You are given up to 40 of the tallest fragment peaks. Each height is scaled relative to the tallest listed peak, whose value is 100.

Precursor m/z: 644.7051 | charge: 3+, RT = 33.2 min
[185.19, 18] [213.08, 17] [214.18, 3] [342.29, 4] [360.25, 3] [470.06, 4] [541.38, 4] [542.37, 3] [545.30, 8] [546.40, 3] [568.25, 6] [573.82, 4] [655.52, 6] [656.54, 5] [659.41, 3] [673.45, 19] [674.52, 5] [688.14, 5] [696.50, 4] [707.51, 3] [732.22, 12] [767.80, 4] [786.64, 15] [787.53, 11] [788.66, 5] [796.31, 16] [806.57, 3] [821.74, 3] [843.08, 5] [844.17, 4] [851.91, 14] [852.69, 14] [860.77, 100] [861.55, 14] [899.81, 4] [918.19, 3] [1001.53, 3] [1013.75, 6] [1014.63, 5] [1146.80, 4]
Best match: VIEQAQHINLLQK[Carbamidomethyl]NVK
Confidence: probable
Runners-up: -
PTMs: carbamidomethylation on K13 | Formula: C85H146N26O25 | Theoretical neutral mass: 1931.0952 Da | Mass error: -0.9 ppm | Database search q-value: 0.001 | Measured neutral mass: 1931.093 Da | Stretches of unproven order: V1-I2, Q6-H7, N14-K16
Interpreted peaks: 360.25 [y3]; 545.30 [y4]; 673.45 [y5]; 786.64 [y6]; 899.81 [y7]; 1013.75 [y8]; 696.50 [y11++]; 732.22 [y12++]; 796.31 [y13++]; 860.77 [y14++]; 213.08 [b2]; 541.38 [b5]; 806.57 [b7]; 1146.80 [b10]; 655.52 [y5-H2O]; 185.19 [a2]; 851.91 [y14-H2O++ or y14-NH3++]; 546.40 [y4 isotope]; 674.52 [y5 isotope]; 1014.63 [y8 isotope]

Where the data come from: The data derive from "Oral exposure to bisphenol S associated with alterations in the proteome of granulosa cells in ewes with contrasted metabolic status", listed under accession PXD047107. The biological material was derived from Ovis aries. The sample: strain: Ile-de-France; material: granulosa cells from preovulatory follicles; fraction: gel band 3. Proteins were cut into peptides with trypsin. The instrument used was LTQ Orbitrap Velos. Fragments were measured at unit resolution, so match them within 0.5 m/z.